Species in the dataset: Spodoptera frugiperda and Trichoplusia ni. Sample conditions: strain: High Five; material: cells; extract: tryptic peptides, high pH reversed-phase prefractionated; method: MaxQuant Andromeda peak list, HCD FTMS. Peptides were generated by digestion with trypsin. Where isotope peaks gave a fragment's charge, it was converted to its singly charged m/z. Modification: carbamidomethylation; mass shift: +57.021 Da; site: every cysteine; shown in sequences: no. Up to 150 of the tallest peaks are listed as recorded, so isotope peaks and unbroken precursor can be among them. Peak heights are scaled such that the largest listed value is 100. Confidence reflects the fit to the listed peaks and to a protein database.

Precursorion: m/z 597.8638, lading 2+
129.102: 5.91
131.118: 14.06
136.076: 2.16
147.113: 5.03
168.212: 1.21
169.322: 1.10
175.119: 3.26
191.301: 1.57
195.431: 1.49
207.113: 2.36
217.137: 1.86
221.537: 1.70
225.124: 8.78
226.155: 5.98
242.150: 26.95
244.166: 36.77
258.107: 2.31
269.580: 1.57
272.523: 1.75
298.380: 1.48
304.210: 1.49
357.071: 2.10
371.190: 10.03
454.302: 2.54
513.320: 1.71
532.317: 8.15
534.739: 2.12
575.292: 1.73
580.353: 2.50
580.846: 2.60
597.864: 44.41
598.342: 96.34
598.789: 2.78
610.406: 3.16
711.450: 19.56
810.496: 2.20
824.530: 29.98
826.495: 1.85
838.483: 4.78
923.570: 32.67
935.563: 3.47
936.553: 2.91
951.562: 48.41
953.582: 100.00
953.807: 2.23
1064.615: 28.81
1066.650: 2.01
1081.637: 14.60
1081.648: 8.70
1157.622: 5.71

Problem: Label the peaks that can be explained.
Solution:
- 147.113: y1 +K
- 244.166: y2 +P
- 454.302: y4 +PI
- 610.406: y5 +R
- 711.450: y6 +T
- 824.530: y7 +I
- 953.582: y8 +E
- 1081.637: y9 +Q
- 242.150: b2 +LQ
- 371.190: b3 +E
- 838.483: b7
- 951.562: b8 +I
- 129.102: y1-H2O
- 226.155: y2-H2O
- 935.563: y8-H2O
- 936.553: y8-NH3
- 1064.615: y9-NH3
- 532.317: y9-H2O(2+)
- 225.124: b2-NH3
- 923.570: a8
- 597.864: prec(2+)
- 258.107: int(QE)

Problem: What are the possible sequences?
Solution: LQEITRPIPK (high, 99%)

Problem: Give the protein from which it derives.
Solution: SFRICE_008620 (SFRICE_008620, A0A2H1VCZ9, Spodoptera frugiperda), residues 535 to 544; it is shared, with other genes numbering 3.

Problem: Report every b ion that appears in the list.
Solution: b2, b3, b7 and b8.